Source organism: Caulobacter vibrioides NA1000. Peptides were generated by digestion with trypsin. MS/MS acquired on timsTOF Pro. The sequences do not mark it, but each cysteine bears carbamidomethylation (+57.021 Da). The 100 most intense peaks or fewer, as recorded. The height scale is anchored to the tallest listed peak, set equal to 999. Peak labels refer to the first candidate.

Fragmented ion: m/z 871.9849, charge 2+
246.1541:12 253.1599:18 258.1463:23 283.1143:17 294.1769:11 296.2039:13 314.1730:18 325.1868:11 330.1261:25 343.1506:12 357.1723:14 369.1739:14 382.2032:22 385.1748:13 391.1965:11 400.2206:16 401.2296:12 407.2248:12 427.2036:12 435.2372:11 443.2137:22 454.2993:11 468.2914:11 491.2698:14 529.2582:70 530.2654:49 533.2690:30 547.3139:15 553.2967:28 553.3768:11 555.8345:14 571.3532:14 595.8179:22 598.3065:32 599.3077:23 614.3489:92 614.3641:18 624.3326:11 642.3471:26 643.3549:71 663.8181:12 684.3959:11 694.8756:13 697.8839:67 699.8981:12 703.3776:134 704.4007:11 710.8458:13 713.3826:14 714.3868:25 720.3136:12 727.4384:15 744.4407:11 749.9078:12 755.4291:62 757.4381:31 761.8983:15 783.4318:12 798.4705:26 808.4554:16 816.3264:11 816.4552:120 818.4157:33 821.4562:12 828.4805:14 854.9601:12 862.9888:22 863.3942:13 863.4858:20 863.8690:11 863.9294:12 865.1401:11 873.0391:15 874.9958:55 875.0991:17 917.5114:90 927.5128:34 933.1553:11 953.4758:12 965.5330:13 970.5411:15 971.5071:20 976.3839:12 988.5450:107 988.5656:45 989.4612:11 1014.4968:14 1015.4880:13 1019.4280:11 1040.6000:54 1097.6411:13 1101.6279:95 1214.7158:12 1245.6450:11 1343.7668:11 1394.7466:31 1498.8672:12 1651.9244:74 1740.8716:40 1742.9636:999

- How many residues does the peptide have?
  Number of residues: 17.

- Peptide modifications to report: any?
  None to report.

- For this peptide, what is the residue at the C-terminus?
  Residue: arginine (R).

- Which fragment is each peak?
  246.1541,y2
382.2032,b4-H2O
400.2206,b4
443.2137,internal-AEEL
529.2582,b5
530.2654,b5 13C
533.2690,y5
614.3489,a6
624.3326,b6-H2O
642.3471,b6
703.3776,y7
727.4384,a7
755.4291,b7
808.4554,b8-H2O
816.4552,y8
862.9888,precursor-H2O^2
863.4858,precursor-H2O^2 13C
917.5114,y9
927.5128,b9
970.5411,y10-H2O
971.5071,y10-NH3
988.5450,y10
1040.6000,b10
1097.6411,b11
1101.6279,y11
1214.7158,y12
1343.7668,y13
1742.9636,precursor

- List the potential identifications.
  AKAEELLATLGLASEAR 99%

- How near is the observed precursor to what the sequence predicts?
  With a calculated m/z of 871.9860, the error comes to -1.2 ppm.

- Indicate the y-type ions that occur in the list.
  y2, y5, y7, y8, y9, y10, y11, y12 and y13.